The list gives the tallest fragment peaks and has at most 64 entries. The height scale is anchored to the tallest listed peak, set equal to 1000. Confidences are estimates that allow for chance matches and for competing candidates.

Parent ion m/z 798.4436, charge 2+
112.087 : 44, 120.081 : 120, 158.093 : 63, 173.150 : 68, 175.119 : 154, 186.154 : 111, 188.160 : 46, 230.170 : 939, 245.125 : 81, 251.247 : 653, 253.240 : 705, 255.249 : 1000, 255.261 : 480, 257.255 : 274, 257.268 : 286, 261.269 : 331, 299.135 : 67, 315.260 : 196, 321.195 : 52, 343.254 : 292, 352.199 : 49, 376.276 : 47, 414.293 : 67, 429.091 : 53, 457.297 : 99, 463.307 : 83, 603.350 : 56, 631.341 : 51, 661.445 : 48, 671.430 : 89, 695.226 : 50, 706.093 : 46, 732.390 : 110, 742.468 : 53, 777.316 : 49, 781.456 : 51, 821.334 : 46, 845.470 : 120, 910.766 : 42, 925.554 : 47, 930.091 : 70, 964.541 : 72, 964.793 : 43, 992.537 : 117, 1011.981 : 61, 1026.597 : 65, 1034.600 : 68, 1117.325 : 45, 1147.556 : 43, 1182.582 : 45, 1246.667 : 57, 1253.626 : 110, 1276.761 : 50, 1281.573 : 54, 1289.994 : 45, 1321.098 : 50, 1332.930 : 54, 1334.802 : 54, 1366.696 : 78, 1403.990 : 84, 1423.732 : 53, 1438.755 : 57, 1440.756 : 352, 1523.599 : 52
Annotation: 175.12: y(1)+; 1182.58: y(11)+; 1253.63: y(12)+; 343.25: b(1)+; 414.29: b(2)+; 631.34: b(4)+; 732.39: b(5)+; 845.47: b(6)+; 992.54: b(7)+; 158.09: y(1)-NH3+; 245.13: y(2)-NH3+; 315.26: a(1)+; 603.35: a(4)+; 964.54: a(7)+; 112.09: immonium R-NH3; 120.08: immonium F; 230.17: cleaved tag
Interpretation: [+229.1629]-LAGC[+57.0215]TLFITGASR
Probability: 0.99
PTMs: a TMT 6/10/11-plex tag on the N-terminus and carbamidomethylation on C4; Calculated mass: 1594.8704 Da; Bond coverage: 7 of 12; Residues the ladder does not order: G3-C4, I8-S12

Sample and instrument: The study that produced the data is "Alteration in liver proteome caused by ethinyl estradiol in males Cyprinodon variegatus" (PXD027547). Sample organism: Cyprinodon variegatus. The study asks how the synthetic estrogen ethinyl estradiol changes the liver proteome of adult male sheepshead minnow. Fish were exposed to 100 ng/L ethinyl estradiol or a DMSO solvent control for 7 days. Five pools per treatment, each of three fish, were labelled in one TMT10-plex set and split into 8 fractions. Conditions of this sample: run type: fraction series; material: liver; sex: male; TMT mix: 5 ethinyl estradiol 100 ng/L pools and 5 solvent control (DMSO) pools; time: 7 days exposure. Proteins were digested with trypsin. Measurements were performed with LTQ Orbitrap Elite as the instrument.